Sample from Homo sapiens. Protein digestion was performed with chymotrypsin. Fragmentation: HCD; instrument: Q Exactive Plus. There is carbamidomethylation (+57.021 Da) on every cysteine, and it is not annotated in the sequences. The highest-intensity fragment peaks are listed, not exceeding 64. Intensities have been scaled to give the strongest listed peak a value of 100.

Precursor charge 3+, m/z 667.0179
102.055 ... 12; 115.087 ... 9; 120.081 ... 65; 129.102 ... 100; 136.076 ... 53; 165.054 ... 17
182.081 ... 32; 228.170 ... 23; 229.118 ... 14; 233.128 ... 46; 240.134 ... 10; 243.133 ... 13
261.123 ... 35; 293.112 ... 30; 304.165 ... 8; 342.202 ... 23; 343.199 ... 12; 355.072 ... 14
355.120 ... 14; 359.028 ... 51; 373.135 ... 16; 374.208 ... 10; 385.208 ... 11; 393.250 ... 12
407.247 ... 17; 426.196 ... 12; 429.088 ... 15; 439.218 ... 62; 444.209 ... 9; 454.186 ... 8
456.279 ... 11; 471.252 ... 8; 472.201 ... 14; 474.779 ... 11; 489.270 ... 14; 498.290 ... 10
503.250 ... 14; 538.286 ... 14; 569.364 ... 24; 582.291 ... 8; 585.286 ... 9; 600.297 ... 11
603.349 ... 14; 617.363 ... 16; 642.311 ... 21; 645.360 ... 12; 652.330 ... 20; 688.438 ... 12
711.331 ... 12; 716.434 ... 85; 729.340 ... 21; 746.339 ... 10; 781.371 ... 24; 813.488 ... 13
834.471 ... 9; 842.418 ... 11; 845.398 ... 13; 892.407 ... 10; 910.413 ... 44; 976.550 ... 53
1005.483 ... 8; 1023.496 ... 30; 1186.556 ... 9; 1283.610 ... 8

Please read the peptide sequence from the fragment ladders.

Given a precursor m/z of 667.0179 and a charge of 3+, the neutral mass equals 1998.032 Da.

y series, C-terminal residue first, counted from water plus a proton (19.018):
y1 182.081: +163.063 = Y
y3 439.218: +257.137 = possibly E + K, or R + T
y4 538.286: +99.068 = V
y5 652.330: +114.044 = N
y6 781.371: +129.041 = E
y7 910.413: +129.042 = E
y8 1023.496: +113.083 = L/I
y9 1186.556: +163.060 = Y
y10 1283.610: +97.054 = P
Going from the last y ion to the whole peptide (MH+): 715.43 = an unassigned stretch

With a proton (1.007) as the starting point, the b ladder from the N-terminus reads:
b2 228.170: +227.163 = possibly K + V
b3 343.199: +115.029 = D
b4 456.279: +113.080 = L/I
b5 569.364: +113.085 = L/I
b6 716.434: +147.070 = F
b7 813.488: +97.054 = P
b8 976.550: +163.062 = Y

Reading, N- to C-terminus: [gap 227.163]DLLFPYLEENV[gap 257.137]Y (unresolved stretches are given as masses). I and L are not distinguished.

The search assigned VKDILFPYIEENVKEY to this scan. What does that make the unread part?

VK weighs 227.163, for the gap of 227.163.
KE weighs 257.138, for the gap of 257.137.
Peptide mass: 1998.035 Da (calculated).

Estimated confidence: high
Fragment ions: imm E 102.055, imm F 120.081, imm Y 136.076, y1 182.081, b2 228.170, internal DI 229.118, internal PY-CO 233.128, internal IE 243.133, internal PY 261.123, y2-H2O 293.112, internal DIL 342.202, b3 343.199, internal EEN 373.135, internal PYI 374.208, b7++ 407.247, y3 439.218, b4 456.279, internal ENVK 471.252, internal EENV 472.201, internal DILF 489.270, y8-H2O++ 503.250, y4 538.286, b5 569.364, y10++ 642.311, y5 652.330, a6 688.438, b6 716.434, internal PYIEEN 746.339, y6 781.371, b7 813.488, y7-H2O 892.407, y7 910.413, b8 976.550, y8-H2O 1005.483, y8 1023.496, y9 1186.556, y10 1283.610